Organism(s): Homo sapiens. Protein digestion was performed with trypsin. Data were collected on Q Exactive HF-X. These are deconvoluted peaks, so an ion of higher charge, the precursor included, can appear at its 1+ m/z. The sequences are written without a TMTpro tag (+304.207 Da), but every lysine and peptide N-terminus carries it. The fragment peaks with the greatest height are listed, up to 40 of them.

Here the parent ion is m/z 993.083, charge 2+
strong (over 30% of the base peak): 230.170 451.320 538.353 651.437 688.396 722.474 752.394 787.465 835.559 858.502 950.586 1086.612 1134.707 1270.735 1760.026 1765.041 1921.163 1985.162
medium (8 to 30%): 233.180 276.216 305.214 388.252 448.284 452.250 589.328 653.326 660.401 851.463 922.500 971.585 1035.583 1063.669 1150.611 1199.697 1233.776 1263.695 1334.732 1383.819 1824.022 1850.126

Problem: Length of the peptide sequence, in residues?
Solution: 13 residues in total.

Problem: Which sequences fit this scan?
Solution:
* M[Oxidation]NSVVALDLAISK: near certain, 99%

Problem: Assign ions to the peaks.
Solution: 305.214: whole tag; 451.320: y1; 452.250: b1; 538.353: y2; 589.328: b3-64; 651.437: y3; 653.326: b3; 688.396: b4-64; 722.474: y4; 752.394: b4; 787.465: b5-64; 835.559: y5; 851.463: b5; 858.502: b6-64; 922.500: b6; 950.586: y6; 971.585: b7-64; 1035.583: b7; 1063.669: y7; 1086.612: b8-64; 1134.707: y8; 1150.611: b8; 1199.697: b9-64; 1233.776: y9; 1263.695: b9; 1270.735: b10-64; 1334.732: b10; 1383.819: b11-64; 1985.162: precursor

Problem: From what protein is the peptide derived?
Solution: Nidogen-1 (NID1, P14543), residues 1170 to 1182.